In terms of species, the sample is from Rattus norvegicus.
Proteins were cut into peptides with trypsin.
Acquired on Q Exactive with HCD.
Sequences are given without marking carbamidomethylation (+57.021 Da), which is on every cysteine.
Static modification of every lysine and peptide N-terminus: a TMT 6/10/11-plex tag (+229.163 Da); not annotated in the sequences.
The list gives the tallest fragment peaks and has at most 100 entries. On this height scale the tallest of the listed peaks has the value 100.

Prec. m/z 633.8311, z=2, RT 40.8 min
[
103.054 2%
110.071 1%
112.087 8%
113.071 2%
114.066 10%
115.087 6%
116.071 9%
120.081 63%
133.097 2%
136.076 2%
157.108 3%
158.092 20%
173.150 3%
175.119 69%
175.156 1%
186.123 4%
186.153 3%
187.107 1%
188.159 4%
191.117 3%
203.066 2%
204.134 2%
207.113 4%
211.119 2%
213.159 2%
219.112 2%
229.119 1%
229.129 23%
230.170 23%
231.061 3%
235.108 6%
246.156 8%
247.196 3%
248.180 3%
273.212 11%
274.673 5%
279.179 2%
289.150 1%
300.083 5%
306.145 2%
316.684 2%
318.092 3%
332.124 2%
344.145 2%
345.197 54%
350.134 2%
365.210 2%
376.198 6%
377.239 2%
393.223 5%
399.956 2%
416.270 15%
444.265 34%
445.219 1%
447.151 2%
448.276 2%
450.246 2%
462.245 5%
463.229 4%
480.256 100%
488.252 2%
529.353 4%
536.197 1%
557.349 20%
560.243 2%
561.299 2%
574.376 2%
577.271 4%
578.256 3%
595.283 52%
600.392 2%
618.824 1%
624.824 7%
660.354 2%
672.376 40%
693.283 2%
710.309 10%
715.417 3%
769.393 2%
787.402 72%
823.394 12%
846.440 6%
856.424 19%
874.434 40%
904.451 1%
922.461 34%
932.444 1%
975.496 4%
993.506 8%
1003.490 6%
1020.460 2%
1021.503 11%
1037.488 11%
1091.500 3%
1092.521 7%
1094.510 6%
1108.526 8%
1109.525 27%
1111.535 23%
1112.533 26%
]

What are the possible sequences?
DVIDDSFAR - high, 99%

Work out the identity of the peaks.
480.256 [y4]; 787.402 [b5]; 175.119 [y1]; 120.081 [Imm-F]; 345.197 [b1]; 595.283 [y5]; 672.376 [b4]; 874.434 [b6]; 444.265 [b2]; 922.461 [y8]; 229.129 [y2-NH3]; 230.170 [whole tag]; 158.092 [y1-NH3]; 557.349 [b3]; 856.424 [b6-H2O]; 416.270 [a2]; 823.394 [y7]; 1021.503 [b7]; 710.309 [y6]; 993.506 [a7]; 112.087 [Imm-R-NH3]; 246.156 [y2]; 624.824 [parent-H2O^2+]; 235.108 [int. SF]; 376.198 [y3-NH3]; 1003.490 [b7-H2O]; 846.440 [a6]; 462.245 [y4-H2O]; 300.083 [int. DDS-H2O]; 393.223 [y3]; 207.113 [int. SF-CO]; 577.271 [y5-H2O]; 463.229 [y4-NH3]; 529.353 [a3]; 578.256 [y5-NH3]; 157.108 [y1-H2O]; 191.117 [int. FA-CO]; 318.092 [int. DDS]; 231.061 [int. DD]; 693.283 [y6-NH3]; 219.112 [int. FA]; 350.134 [int. DSF]; 344.145 [int. IDD]; 203.066 [int. DS]; 306.145 [int. SFA]; 332.124 [int. DSF-H2O]; 769.393 [b5-H2O]; 213.159 [int. VI]; 229.119 [int. ID]; 904.451 [y8-H2O]

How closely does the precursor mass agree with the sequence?
The error is +1.7 ppm relative to the theoretical m/z of 633.8300.

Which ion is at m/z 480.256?
That peak, m/z 480.256, is y4: the last 4 residues (SFAR), charge 1+.

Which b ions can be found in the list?
b1, b2, b3, b4, b5, b6 and b7.

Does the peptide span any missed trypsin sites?
No.